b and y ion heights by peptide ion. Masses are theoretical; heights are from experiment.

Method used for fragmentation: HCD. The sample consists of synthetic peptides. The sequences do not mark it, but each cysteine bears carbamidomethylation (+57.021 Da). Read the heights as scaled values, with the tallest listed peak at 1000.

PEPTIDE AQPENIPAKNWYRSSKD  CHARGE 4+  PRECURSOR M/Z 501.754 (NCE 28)
(134.045 40) "y1"|(200.103 170) "b2"|(528.249 20) "y8++"|(569.953 10) "y14+++"|(592.305 20) "y5"|(602.304 1000) "y15+++"|(676.341 220) "y11++"|(732.883 20) "y12++"|(755.368 10) "y6"|(789.905 70) "y13++"|
(854.426 40) "y14++"|(941.448 10) "y7"

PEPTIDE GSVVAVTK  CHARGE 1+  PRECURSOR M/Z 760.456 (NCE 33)
(147.113 130) "y1"|(244.129 310) "b3"|(248.160 480) "y2"|(343.198 480) "b4"|(347.229 430) "y3"|(414.235 1000) "b5"|(418.266 550) "y4"|(513.303 180) "b6"|(517.334 240) "y5"|(614.351 80) "b7"|
(616.403 30) "y6"

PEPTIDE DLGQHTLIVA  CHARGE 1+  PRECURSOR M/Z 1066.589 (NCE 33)
(189.123 10) "y2"|(229.118 160) "b2"|(286.140 40) "b3"|(414.198 80) "b4"|(551.257 560) "b5"|(652.305 1000) "b6"|(653.398 110) "y6"|(765.389 830) "b7"|(838.478 30) "y8"|(878.473 610) "b8"|
(977.541 200) "b9"

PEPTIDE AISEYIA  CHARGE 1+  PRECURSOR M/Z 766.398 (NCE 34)
(185.128 1000) "b2"|(203.139 241) "y2"|(272.160 563) "b3"|(366.202 92) "y3"|(401.203 851) "b4"|(564.266 494) "b5"|(677.350 34) "b6"

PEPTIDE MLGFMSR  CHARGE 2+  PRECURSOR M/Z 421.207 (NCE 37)
(175.119 340) "y1"|(262.151 70) "y2"|(302.153 40) "b3"|(393.191 110) "y3"|(540.260 70) "y4"|(580.262 60) "b5"|(597.281 1000) "y5"|(710.365 310) "y6"

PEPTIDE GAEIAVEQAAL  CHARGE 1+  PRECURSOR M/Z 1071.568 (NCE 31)
(258.108 398) "b3"|(371.193 367) "b4"|(442.230 1000) "b5"|(541.298 694) "b6"|(670.341 459) "b7"|(798.399 377) "b8"|(869.436 582) "b9"|(940.473 204) "b10"